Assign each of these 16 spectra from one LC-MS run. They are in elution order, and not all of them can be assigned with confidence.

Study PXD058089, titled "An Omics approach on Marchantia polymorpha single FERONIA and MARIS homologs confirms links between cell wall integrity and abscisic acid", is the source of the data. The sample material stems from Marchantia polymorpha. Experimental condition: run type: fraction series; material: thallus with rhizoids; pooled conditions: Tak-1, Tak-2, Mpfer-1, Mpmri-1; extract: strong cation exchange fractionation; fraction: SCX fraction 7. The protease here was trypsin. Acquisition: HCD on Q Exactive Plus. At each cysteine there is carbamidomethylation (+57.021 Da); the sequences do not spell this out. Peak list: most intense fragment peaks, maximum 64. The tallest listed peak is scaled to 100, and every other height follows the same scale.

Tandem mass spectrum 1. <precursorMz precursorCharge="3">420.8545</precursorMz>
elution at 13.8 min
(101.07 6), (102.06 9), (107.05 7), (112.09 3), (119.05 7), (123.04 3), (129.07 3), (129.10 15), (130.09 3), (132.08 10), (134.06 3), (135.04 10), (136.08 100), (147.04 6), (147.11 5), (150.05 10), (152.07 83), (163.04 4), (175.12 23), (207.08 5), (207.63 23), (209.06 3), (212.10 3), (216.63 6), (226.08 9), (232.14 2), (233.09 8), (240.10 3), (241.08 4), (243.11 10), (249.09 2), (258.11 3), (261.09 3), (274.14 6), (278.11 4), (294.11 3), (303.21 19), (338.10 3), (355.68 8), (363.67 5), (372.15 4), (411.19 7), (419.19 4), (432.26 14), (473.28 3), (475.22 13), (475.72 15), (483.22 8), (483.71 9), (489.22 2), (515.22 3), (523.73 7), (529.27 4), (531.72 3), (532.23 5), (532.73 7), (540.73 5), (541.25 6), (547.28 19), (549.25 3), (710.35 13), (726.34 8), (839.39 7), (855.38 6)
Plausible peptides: not identified

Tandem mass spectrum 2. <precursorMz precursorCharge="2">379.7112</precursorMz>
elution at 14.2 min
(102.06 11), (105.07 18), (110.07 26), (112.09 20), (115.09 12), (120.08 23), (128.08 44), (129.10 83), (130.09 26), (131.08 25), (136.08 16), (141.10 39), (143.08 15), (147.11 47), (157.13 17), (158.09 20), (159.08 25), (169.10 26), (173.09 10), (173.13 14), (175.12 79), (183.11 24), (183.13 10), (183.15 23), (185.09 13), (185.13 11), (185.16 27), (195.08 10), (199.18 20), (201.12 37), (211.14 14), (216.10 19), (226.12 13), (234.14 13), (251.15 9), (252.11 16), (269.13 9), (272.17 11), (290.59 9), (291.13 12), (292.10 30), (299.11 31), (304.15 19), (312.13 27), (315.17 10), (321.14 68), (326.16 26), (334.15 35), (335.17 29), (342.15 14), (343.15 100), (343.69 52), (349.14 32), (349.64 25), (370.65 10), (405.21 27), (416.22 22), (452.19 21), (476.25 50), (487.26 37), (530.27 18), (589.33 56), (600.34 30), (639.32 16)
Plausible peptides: none found

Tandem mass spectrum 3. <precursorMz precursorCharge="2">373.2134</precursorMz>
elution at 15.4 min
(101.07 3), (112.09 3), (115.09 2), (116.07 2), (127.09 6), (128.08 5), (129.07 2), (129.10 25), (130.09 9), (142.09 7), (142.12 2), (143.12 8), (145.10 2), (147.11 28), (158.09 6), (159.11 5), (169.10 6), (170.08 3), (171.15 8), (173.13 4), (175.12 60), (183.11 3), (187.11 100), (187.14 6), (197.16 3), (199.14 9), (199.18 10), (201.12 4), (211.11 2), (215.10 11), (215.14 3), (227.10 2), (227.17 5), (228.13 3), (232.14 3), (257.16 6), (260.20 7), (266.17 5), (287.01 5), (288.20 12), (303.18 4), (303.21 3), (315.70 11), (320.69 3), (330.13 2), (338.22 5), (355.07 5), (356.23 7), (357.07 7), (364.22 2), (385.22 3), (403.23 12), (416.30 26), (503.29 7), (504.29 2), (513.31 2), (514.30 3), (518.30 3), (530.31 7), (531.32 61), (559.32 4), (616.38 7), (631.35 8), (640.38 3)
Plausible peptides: no reliable match

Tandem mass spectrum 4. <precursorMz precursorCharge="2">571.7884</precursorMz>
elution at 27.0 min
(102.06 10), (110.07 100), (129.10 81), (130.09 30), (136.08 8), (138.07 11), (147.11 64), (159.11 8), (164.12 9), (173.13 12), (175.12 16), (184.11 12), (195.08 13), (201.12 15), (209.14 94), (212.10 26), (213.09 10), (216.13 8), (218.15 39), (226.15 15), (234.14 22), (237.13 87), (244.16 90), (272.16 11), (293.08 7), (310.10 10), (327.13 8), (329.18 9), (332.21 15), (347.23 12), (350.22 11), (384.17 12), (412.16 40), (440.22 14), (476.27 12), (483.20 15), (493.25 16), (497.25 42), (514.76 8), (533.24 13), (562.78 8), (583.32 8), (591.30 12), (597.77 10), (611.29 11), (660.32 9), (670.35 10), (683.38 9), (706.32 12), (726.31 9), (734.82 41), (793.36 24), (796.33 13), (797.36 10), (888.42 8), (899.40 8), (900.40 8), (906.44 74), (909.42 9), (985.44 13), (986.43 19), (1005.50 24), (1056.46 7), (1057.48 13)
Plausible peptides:
1. HVNASM[+15.9949]RPSK, 0.30
2. another sequence or form, 0.70
Peak assignments:
| m/z | ion |
|---|---|
| 110.07 | imm(H) |
| 209.14 | a(2) |
| 237.13 | b(2) |
| 129.10 | y(1)-H2O |
| 906.44 | y(8) |
| 147.11 | y(1) |
| 130.09 | y(1)-NH3 |
| 1005.50 | y(9) |
| 234.14 | y(2) |
| 909.42 | b(8) |
| 562.78 | precursor-H2O 2+ |
| 216.13 | y(2)-H2O |
| 888.42 | y(8)-H2O |

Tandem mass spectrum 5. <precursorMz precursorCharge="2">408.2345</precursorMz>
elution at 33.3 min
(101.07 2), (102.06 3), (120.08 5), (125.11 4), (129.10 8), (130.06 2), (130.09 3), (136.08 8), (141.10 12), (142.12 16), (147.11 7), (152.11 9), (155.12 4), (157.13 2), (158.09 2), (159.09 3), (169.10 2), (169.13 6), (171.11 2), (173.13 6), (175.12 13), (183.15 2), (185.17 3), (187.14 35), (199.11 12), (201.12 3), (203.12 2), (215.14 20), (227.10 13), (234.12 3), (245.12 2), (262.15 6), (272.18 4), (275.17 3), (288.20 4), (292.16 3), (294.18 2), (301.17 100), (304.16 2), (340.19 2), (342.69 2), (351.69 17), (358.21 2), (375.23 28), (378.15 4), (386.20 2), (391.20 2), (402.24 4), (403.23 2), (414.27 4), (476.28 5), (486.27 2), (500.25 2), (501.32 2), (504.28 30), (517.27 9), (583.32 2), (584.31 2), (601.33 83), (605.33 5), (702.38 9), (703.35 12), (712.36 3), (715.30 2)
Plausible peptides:
1. LTPELSR, 0.98
Modifications: none
Peak assignments:
| m/z | ion |
|---|---|
| 301.17 | y(5) 2+ |
| 601.33 | y(5) |
| 187.14 | a(2) |
| 504.28 | y(4) |
| 375.23 | y(3) |
| 215.14 | b(2) |
| 351.69 | y(6) 2+ |
| 175.12 | y(1) |
| 227.10 | internal PE |
| 199.11 | internal TP |
| 702.38 | y(6) |
| 262.15 | y(2) |
| 173.13 | internal LS-CO |
| 102.06 | imm(E) |
| 201.12 | internal LS |
| 292.16 | y(5)-H2O 2+ |
| 486.27 | y(4)-H2O |
| 340.19 | internal PEL |
| 171.11 | internal TP-CO |
| 584.31 | y(5)-NH3 |
| 158.09 | y(1)-NH3 |
| 245.12 | y(2)-NH3 |
| 342.69 | y(6)-H2O 2+ |
| 358.21 | y(3)-NH3 |
| 294.18 | b(3)-H2O |
| 583.32 | y(5)-H2O |

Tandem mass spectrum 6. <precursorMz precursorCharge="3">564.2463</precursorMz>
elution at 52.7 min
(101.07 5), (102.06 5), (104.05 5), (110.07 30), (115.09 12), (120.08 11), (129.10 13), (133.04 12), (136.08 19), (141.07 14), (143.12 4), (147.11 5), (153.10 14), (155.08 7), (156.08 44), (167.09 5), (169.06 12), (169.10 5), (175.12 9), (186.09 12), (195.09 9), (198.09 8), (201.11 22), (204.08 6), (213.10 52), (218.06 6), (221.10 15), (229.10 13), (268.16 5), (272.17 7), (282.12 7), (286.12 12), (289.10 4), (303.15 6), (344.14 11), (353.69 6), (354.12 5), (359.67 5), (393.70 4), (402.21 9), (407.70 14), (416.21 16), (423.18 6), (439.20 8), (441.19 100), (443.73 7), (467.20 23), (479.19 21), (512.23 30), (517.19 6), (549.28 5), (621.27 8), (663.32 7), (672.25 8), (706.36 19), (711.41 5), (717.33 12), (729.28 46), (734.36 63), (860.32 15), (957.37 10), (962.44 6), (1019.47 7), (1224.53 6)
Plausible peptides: no peptide assigned

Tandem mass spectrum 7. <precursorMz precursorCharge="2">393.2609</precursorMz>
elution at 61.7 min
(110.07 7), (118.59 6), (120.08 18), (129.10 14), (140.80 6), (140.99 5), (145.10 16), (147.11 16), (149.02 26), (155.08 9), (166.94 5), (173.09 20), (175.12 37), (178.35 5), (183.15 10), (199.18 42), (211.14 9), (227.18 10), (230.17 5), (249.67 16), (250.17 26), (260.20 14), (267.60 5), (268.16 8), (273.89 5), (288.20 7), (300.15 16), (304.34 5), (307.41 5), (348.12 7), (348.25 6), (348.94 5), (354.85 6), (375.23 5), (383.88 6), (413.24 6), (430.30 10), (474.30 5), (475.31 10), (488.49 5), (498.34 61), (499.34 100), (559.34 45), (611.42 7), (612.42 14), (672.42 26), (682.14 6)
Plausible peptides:
1. LLEAVIK, 0.55
2. ILEAVIK, 0.30
3. another sequence or form, 0.15
Peak assignments under the best match:
| m/z | ion |
|---|---|
| 559.34 | y(5) |
| 199.18 | a(2) |
| 672.42 | y(6) |
| 300.15 | internal EAV |
| 147.11 | y(1) |
| 129.10 | y(1)-H2O |
| 260.20 | y(2) |
| 430.30 | y(4) |
| 227.18 | b(2) |
| 413.24 | internal LEAV |

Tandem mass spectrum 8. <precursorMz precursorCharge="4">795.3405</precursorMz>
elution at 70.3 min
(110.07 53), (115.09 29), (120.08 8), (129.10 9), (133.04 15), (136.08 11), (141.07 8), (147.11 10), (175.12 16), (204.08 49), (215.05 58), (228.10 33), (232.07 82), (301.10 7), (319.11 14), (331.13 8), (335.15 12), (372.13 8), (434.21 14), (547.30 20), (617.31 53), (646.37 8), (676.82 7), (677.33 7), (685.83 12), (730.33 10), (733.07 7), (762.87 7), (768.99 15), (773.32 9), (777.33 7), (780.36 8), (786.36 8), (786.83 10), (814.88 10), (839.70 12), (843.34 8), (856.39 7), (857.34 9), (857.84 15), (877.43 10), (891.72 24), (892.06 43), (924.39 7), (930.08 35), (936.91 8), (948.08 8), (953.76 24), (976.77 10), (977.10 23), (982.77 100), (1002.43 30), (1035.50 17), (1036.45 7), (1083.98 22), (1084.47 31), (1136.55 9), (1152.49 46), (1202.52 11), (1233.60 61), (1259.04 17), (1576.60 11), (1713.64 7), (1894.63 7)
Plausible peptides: unassigned

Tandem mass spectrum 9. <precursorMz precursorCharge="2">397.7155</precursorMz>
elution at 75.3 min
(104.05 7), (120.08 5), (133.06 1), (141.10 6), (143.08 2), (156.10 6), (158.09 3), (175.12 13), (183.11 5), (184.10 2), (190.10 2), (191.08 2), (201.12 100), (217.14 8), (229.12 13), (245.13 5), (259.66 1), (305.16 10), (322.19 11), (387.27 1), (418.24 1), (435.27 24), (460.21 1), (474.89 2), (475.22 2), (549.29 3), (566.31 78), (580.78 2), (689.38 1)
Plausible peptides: unknown

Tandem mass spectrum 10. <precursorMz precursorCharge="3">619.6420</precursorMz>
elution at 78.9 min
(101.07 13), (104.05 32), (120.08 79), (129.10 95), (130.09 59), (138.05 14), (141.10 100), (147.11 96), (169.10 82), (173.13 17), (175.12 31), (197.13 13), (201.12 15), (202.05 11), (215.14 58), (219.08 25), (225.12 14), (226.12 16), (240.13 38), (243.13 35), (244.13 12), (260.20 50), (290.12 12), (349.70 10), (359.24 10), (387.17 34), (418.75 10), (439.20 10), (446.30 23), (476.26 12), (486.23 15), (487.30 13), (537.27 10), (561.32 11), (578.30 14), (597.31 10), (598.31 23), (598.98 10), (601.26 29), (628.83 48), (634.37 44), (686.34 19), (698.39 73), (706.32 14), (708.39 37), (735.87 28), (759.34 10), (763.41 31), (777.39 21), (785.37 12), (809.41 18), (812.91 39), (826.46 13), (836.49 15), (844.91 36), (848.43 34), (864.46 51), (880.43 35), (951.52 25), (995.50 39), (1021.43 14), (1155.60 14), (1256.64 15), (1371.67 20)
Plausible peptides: not identified

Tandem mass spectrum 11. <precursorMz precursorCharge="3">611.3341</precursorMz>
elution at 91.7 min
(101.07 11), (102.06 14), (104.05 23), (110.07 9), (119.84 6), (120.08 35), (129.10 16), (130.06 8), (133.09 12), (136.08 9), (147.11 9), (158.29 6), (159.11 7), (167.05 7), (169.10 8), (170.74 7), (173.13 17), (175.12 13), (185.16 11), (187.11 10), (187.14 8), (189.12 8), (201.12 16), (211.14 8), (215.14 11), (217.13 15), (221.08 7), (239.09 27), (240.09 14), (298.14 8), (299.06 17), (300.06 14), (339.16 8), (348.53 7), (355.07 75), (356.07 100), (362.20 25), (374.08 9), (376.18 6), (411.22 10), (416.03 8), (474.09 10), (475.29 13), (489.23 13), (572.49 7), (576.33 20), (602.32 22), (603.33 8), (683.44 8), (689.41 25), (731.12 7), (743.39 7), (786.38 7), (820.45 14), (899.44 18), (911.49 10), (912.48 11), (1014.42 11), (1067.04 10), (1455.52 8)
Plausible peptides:
1. VIM[+15.9949]EIPAELMITISQK, 0.99
Modifications: oxidation on M3
Peak assignments:
| m/z | ion |
|---|---|
| 689.41 | y(6) |
| 362.20 | y(3) |
| 104.05 | imm(M) |
| 602.32 | b(5) |
| 576.33 | y(5) |
| 899.44 | b(8) |
| 129.10 | y(1)-H2O |
| 102.06 | imm(E) |
| 820.45 | y(7) |
| 475.29 | y(4) |
| 489.23 | b(4) |
| 101.07 | imm(Q) |
| 185.16 | a(2) |
| 411.22 | internal EIPA |
| 147.11 | y(1) |
| 298.14 | internal PAE |

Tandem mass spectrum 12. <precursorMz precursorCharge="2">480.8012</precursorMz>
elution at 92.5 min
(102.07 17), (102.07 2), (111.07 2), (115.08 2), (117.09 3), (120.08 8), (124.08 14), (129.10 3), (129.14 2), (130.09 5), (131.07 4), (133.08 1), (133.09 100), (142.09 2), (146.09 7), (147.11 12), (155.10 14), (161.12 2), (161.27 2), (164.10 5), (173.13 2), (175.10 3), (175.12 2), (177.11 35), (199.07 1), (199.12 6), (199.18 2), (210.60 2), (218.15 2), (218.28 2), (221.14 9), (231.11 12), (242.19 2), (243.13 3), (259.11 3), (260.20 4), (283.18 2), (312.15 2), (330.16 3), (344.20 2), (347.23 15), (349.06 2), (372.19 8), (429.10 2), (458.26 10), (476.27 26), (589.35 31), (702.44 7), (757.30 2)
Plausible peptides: unassigned

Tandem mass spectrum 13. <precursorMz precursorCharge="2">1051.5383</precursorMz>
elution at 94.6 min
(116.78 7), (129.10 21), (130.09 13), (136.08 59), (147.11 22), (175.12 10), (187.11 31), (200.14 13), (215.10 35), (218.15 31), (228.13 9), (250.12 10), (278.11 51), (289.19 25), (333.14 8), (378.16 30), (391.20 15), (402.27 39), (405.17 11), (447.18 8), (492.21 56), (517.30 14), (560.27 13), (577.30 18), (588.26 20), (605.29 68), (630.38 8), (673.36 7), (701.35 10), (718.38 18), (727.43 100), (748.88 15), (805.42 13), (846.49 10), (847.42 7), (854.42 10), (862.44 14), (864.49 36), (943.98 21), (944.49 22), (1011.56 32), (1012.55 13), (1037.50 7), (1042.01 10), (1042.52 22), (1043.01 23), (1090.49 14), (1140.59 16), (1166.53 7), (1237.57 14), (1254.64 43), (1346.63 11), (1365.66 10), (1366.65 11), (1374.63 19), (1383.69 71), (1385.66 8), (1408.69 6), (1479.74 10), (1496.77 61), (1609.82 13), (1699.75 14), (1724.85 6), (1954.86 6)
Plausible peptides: none found

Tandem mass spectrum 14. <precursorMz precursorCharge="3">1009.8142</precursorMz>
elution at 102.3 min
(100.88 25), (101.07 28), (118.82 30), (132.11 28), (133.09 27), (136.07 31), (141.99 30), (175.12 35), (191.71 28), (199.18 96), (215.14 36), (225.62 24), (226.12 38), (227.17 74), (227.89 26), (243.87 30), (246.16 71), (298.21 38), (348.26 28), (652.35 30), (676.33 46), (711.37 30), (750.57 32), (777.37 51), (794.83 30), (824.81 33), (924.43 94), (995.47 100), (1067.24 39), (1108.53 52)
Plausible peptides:
1. LIAFYDDNHISIDGDTEIAFTESVDAR, 0.90
Modifications: none
Peak assignments:
| m/z | ion |
|---|---|
| 995.47 | y(9) |
| 199.18 | a(2) |
| 924.43 | y(8) |
| 227.17 | b(2) |
| 246.16 | y(2) |
| 777.37 | y(7) |
| 676.33 | y(6) |
| 298.21 | b(3) |
| 175.12 | y(1) |
| 136.07 | imm(Y) |

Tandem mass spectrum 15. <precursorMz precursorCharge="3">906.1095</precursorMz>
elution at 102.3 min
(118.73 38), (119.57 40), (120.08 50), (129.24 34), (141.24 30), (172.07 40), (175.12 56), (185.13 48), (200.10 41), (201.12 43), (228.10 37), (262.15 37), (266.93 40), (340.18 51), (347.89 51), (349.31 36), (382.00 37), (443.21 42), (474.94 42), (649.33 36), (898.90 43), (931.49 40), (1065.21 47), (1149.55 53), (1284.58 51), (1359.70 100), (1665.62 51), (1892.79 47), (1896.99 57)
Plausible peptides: not identified

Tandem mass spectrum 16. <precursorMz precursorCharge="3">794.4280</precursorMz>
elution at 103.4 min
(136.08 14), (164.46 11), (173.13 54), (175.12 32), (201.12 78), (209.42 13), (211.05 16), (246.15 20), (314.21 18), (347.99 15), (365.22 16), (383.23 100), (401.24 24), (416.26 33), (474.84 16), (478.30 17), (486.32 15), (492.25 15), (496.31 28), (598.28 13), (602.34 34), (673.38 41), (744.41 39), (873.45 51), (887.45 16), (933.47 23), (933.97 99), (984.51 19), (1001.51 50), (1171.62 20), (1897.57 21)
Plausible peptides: no peptide assigned